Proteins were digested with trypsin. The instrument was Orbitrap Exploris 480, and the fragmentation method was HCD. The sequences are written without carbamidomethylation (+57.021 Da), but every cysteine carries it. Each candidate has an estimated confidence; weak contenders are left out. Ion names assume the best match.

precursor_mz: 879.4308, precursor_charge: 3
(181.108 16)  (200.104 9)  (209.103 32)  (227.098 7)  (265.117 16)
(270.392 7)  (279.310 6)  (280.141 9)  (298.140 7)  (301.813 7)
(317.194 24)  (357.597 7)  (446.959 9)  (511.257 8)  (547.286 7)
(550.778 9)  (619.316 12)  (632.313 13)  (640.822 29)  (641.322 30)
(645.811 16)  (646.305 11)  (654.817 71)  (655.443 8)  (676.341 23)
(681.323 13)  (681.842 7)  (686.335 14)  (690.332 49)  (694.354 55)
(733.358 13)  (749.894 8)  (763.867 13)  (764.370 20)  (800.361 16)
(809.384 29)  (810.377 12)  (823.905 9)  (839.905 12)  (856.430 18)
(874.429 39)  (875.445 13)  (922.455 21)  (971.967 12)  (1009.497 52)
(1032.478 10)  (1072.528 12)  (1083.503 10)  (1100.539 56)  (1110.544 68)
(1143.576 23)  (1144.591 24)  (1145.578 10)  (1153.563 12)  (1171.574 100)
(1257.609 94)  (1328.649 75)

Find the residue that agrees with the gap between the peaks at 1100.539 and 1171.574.
With a residue mass of 71.037, alanine (A) matches the gap of 71.035.

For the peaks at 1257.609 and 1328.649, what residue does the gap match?
The interval measures 71.040 and matches alanine (A), residue mass 71.037.

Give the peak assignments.
- y3 +AAR, 317.194
- y5 +TE, 547.286
- y6 +F, 694.354
- y7 +D, 809.384
- y8 +L, 922.455
- y9 +S, 1009.497
- y10 +T, 1110.544
- y11 +F, 1257.609
- y12 +A, 1328.649
- y13^2+ +H, 733.358
- b5, 619.316
- b8 +PGT, 874.429
- b10 +PE, 1100.539
- b10^2+, 550.778
- b11 +A, 1171.574
- b12^2+ +H, 654.817
- b13^2+ +A, 690.332
- b14^2+ +F, 763.867
- b18^2+, 971.967
- y6-18, 676.341
- b8-18, 856.430
- b10-17, 1083.503
- b11-18, 1153.563
- b12-18^2+, 645.811
- b12-17^2+, 646.305
- b13-18^2+, 681.323
- a2, 265.117
- a11, 1143.576
- int(AH-28), 181.108
- int(AH), 209.103
- int(AHA), 280.141
- int(PEA), 298.140
- b14^2+ iso1, 764.370

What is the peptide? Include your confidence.
  EYGIRPGTPEAHAFTSLDFTEAAR	almost certain, 99%

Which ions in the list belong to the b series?
b5, b8, b10, b11, b12, b13, b14 and b18.

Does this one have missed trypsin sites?
Missed sites: 0.

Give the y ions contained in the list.
y3, y5, y6, y7, y8, y9, y10, y11, y12 and y13.